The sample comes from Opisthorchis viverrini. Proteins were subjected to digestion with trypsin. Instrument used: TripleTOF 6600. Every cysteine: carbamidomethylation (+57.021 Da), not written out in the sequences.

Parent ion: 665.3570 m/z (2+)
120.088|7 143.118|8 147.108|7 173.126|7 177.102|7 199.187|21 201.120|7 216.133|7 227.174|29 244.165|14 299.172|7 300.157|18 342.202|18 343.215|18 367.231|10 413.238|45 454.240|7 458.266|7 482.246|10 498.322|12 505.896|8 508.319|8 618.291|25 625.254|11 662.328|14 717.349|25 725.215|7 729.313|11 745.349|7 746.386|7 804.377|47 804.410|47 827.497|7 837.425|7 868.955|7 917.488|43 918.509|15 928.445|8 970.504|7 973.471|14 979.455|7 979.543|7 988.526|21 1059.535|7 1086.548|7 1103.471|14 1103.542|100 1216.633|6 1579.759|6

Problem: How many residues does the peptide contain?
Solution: Its length is 12 residues.

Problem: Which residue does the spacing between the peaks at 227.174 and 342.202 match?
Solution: The distance between the peaks is 115.028, which fits the residue mass of aspartate (D), 115.027.

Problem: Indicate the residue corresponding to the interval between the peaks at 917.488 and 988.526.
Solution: Gap 71.038: alanine (A), residue mass 71.037.

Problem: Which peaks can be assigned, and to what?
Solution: 147.11 (y1 +K), 244.17 (y2 +P), 458.27 (y4 +DV), 618.29 (y5 +C), 717.35 (y6 +V), 804.38 (y7 +S), 917.49 (y8 +L), 988.53 (y9 +A), 1103.54 (y10 +D), 1216.63 (y11 +I), 227.17 (b2 +LI), 342.20 (b3 +D), 413.24 (b4 +A), 1086.55 (b10), 970.50 (y9-H2O), 508.32 (b5-H2O), 199.19 (a2), 173.13 (int. LS-CO), 201.12 (int. LS), 300.16 (int. IDA)

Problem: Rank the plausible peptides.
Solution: LIDALSVCDVPK
How sure: very strong

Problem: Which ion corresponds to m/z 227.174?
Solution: The ion at m/z 227.174 is b2, corresponding to the first 2 residues (LI), charge 1+.

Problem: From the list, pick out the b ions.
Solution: b2, b3, b4 and b10.